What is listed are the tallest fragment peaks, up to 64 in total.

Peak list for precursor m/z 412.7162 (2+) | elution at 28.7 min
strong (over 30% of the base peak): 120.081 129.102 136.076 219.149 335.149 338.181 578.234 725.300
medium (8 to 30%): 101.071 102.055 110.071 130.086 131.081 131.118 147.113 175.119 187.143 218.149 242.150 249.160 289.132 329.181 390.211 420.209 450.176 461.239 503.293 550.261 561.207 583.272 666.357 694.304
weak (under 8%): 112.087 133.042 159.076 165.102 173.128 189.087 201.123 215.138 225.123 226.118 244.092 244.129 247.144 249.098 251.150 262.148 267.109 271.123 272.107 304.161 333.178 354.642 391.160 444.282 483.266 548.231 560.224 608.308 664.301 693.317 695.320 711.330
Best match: SAYIQSR (weak) or SAYSQIR (weak)
More than one sequence is compatible with the scan.
Neutral mass: 823.418 Da
Peak assignments, assuming the first: 101.071 (Imm-Q) | 112.087 (Imm-R-NH3) | 131.081 (a2) | 136.076 (Imm-Y) | 159.076 (b2) | 175.119 (y1) | 262.148 (y2) | 390.211 (y3) | 503.293 (y4) | 666.357 (y5)

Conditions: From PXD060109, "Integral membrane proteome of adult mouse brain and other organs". Origin (species): Mus musculus. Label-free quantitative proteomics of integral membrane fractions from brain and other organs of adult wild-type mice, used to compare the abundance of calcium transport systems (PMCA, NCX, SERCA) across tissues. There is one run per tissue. Protease used: trypsin.